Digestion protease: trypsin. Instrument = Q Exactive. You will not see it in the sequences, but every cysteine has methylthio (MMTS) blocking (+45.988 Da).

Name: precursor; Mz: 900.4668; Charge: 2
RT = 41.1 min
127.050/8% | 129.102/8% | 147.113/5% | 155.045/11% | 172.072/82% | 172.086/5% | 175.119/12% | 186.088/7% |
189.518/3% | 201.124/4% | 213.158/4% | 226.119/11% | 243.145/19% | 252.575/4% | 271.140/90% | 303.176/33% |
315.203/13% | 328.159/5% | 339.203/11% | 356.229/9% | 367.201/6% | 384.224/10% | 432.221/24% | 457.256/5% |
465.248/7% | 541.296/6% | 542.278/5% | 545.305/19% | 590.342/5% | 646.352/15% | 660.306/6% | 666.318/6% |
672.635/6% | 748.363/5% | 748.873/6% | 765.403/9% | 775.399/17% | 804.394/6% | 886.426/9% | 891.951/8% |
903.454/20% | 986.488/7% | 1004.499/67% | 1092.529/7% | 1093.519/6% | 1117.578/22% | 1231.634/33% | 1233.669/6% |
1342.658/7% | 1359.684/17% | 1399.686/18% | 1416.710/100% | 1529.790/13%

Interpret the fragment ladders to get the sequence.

Precursor m/z = 900.4668, charge = 2+, neutral mass = 1798.919 Da.

y series, C-terminal end first, starting from the mass of water plus a proton (19.018):
y1 175.119: +156.101 = R
y2 303.176: +128.057 = Q
y3 432.221: +129.045 = E
y4 545.305: +113.084 = L/I
y5 646.352: +101.047 = T
y6 775.399: +129.047 = E
y7 903.454: +128.055 = Q
y8 1004.499: +101.045 = T
y9 1117.578: +113.079 = L/I
y10 1231.634: +114.056 = N
y11 1359.684: +128.050 = Q
y12 1416.710: +57.026 = G
y13 1529.790: +113.080 = L/I
Remaining mass between the last y ion and MH+: 270.14 = a gap (could be N + R, in either order)

b series, N-terminal end first, starting from the mass of a proton (1.007):
b2 172.072: +171.065 = a gap (could be G + N, in either order)
b3 271.140: +99.068 = V
b4 384.224: +113.084 = L/I

Partial sequence: [gap 171.065]VLGQNLTQETLEQR. L stands for leucine or isoleucine, which have the same mass.

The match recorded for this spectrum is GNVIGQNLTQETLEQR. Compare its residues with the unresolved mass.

- GN: calculated 171.064, observed 171.065
Whole peptide: calculated 1798.917 Da, measured 1798.919.

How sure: 99%
Ions assigned:
b2-NH3	155.045
b2	172.072
y1	175.119
int. GQ	186.088
int. VI	213.158
a3	243.145
b3	271.140
y2	303.176
a4	356.229
b4-NH3	367.201
b4	384.224
y3	432.221
y4	545.305
y5	646.352
b7-NH3	666.318
y13²⁺	765.403
y6	775.399
y7-NH3	886.426
precursor-NH3²⁺	891.951
y7	903.454
y8-H2O	986.488
y8	1004.499
y9	1117.578
y10	1231.634
y11-NH3	1342.658
y11	1359.684
y12-NH3	1399.686
y12	1416.710
y13	1529.790